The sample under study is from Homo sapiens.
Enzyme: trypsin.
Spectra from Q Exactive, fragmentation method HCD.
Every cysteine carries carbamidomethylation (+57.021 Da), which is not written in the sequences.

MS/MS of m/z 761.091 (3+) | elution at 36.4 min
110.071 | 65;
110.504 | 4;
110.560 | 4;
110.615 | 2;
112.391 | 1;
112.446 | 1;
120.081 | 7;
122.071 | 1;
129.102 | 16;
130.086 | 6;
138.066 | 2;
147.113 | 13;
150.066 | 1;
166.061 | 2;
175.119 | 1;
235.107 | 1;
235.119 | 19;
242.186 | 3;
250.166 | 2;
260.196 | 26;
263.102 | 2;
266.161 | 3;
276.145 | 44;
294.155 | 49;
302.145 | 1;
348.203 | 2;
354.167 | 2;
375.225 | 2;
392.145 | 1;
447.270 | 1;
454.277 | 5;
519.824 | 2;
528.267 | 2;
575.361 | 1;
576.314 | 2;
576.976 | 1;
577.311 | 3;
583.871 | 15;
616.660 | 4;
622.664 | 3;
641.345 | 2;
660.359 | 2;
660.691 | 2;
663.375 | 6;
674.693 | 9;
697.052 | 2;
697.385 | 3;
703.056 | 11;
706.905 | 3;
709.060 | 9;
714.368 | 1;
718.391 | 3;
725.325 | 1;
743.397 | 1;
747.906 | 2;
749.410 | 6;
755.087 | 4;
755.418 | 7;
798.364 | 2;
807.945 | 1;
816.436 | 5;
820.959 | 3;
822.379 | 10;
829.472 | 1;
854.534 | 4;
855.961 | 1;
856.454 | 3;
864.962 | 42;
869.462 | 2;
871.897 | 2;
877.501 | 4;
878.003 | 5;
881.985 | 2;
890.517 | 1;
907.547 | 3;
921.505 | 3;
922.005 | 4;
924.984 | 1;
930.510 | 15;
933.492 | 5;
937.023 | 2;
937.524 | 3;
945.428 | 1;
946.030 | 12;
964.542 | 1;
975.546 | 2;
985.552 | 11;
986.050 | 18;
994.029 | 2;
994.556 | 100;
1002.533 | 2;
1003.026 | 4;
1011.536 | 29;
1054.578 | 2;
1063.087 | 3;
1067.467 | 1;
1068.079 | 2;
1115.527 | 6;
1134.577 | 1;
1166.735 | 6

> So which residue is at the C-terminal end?
Lysine, K.

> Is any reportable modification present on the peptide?
Negative.

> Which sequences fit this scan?
#1 GVHPHIVEMDRRPGIIVDLK, probability 99%

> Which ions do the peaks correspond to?
994.56 is y17++, 110.07 is imm H, 294.16 is b3+, 276.15 is b3-H2O+, 1011.54 is b18++, 260.20 is y2+, 235.12 is internal-HP, 986.05 is y17-NH3++, 129.10 is a2+, 583.87 is y10++, 147.11 is y1+, 946.03 is y16++, 985.55 is y17-H2O++, 709.06 is y18+++, 755.42 is parent-NH3+++, 130.09 is y1-NH3+, 1166.74 is y10+, 663.38 is y17+++, 1115.53 is b10+, 878.00 is y15++ M+1, 1003.03 is b18-NH3++, 877.50 is y15++, 755.09 is parent-H2O+++, 854.53 is y8+, 266.16 is a3+, 1063.09 is y18++, 706.91 is y12++, 242.19 is y2-H2O+, 937.52 is y16-NH3++, 820.96 is y14++, 348.20 is internal-PHI, 1068.08 is b19++, 375.23 is y3+, 937.02 is y16-H2O++, 576.31 is internal-PHIVE, 528.27 is b5+, 869.46 is b8+, 1054.58 is y18-NH3++, 1002.53 is b18-H2O++, 641.35 is b6+, 575.36 is y10-NH3++, 447.27 is internal-PHIV, 714.37 is b12++